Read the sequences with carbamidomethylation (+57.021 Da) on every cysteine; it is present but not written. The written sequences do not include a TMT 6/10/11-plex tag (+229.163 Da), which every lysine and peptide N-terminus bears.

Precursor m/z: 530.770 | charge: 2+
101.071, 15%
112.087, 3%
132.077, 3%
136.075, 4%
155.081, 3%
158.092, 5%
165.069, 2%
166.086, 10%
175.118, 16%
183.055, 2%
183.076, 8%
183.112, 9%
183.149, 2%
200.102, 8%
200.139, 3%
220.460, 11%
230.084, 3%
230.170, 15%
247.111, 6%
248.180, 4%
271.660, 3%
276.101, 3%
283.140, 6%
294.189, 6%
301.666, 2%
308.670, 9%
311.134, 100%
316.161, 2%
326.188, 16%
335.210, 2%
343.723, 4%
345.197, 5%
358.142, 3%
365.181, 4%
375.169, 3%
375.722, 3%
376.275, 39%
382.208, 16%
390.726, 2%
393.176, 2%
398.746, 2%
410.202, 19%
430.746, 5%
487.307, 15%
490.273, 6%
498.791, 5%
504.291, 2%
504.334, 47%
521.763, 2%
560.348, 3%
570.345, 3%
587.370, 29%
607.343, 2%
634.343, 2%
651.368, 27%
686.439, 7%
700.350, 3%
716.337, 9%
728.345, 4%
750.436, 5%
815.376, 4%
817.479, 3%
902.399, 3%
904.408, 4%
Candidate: DYGYSAR (90%)
Modified residues: only the fixed ones
Calculated mass: 1059.5188 Da
Share of listed intensity explained: 13%
Cleavages seen: 4 of 6
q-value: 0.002
Observed mass: 1059.525 Da
Order not fixed by the main ion series: Y2-Y4
Explained peaks: y1 (175.118); y6 (716.337); b1 (345.197); b4 (728.345); b5 (815.376); y1-NH3 (158.092); y3-NH3 (316.161); a4 (700.350); precursor-H2O^2+ (521.763); imm(R-NH3) (112.087); imm(Y) (136.075); tag ion (230.170)

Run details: Species sampled: Oceanidesulfovibrio marinus. Sample details: run type: fraction series; strain: CS1; material: cells. The peptides come from proteins digested with trypsin. Fragmentation was carried out by HCD, with Q Exactive Plus as the instrument.